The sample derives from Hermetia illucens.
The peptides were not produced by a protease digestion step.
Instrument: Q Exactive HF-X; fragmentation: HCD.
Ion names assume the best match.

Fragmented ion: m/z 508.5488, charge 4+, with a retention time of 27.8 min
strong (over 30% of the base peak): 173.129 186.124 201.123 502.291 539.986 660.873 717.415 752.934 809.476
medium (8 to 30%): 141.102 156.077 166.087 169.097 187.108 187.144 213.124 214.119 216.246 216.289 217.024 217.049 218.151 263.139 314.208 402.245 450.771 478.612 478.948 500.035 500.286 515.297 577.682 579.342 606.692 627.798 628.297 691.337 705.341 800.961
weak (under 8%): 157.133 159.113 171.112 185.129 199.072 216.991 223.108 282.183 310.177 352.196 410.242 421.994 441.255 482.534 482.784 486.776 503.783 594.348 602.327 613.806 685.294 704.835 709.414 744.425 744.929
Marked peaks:
* 157.133 = LA-CO internal
* 159.113 = VS-CO internal
* 169.097 = VS-H2O internal
* 173.129 = SL-CO internal
* 185.129 = LA internal
* 186.124 = a2
* 187.108 = VS internal
* 201.123 = SL internal
* 214.119 = b2
* 314.208 = SLL internal
* 450.771 = y7²⁺
* 478.612 = y11³⁺
* 478.948 = y11³⁺+i
* 502.291 = y12³⁺
* 539.986 = y13³⁺
* 577.682 = y14³⁺
* 579.342 = y9²⁺
* 606.692 = y15³⁺
* 660.873 = y10²⁺
* 717.415 = y11²⁺
* 744.425 = y12-NH3²⁺
* 744.929 = y12-NH3²⁺+i
* 752.934 = y12²⁺
* 800.961 = y13-NH3²⁺
* 809.476 = y13²⁺
Candidate: NVSLLALYKEKKERPRS
Estimated probability: 99%
Mods: none | Calculated mass: 2030.1637 Da | Mass error: +1.2 ppm | Taxon: Hermetia illucens | Order not shown by the fragments: N1-V2, K9-E10, K11-S17